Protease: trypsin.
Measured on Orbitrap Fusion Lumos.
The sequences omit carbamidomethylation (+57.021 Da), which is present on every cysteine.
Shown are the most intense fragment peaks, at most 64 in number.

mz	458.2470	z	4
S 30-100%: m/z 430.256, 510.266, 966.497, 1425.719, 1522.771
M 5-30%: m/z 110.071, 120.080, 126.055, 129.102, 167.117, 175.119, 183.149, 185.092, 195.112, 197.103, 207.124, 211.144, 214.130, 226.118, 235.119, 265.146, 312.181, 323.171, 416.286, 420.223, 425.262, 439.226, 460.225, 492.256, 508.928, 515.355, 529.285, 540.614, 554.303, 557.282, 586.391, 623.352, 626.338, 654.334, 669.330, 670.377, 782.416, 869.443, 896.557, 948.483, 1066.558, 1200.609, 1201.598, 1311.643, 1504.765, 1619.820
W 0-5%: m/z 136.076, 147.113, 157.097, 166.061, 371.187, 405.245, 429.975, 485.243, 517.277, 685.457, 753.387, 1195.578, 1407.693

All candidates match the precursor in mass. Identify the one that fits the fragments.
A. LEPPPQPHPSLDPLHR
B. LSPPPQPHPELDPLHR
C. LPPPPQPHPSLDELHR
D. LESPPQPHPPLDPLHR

Candidate C. Series b and y, matched ions: 3 for A, 3 for B, 15 for C and 4 for D.

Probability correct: 0.99
Peak annotations: imm(H) at 110.071, internal PS-CO at 157.097, internal PP-CO at 167.117, y1+ at 175.119, a2+ at 183.149, internal PS at 185.092, internal PP at 195.112, internal PH-CO at 207.124, b2+ at 211.144, internal PQ at 226.118, internal PH at 235.119, y2+ at 312.181, internal PPQ at 323.171, b4+ at 405.245, internal PPPQ at 420.223, y3+ at 425.262, y15++++ at 429.975, internal PPPPQ at 517.277, y14+++ at 540.614, y4+ at 554.303, internal PPQPH at 557.282, internal PPPQPH at 654.334, y5+ at 669.330, y6+ at 782.416, y7+ at 869.443, y8-H2O+ at 948.483, y8+ at 966.497, y10+ at 1200.609, y11-NH3+ at 1311.643, y12-H2O+ at 1407.693, y12+ at 1425.719, y13-H2O+ at 1504.765, y13+ at 1522.771, y14+ at 1619.820